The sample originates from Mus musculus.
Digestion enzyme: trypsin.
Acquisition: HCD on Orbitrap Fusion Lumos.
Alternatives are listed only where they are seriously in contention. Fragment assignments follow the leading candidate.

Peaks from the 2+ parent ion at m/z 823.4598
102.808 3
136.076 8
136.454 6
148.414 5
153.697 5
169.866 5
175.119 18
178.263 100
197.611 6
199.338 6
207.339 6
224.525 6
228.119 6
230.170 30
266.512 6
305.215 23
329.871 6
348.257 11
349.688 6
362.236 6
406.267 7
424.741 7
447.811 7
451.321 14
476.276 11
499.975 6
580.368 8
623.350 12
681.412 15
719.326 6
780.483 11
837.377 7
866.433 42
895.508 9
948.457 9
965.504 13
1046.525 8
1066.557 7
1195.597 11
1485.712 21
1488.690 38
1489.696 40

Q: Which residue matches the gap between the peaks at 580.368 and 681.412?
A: The gap amounts to 101.044; the matching residue is threonine (T) at residue mass 101.048.

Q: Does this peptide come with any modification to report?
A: Yes. Modification(s): a TMTpro tag on the N-terminus and a TMTpro tag on K9.

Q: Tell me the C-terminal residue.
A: K = lysine.

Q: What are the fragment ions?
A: y1 451.321; y2 580.368; y3 681.412; y4 780.483; y5 895.508; b1 362.236; b2 476.276; b3 623.350; b5 866.433; b6 965.504; b7 1066.557; b8 1195.597; whole tag 305.215

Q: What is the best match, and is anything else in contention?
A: [+304.2071]-GNFQDVTEK[+304.2071]
Conf.: 99%
Other possibilities: none

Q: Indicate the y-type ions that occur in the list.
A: y1, y2, y3, y4 and y5.

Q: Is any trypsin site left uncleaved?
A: Missed cleavages: none.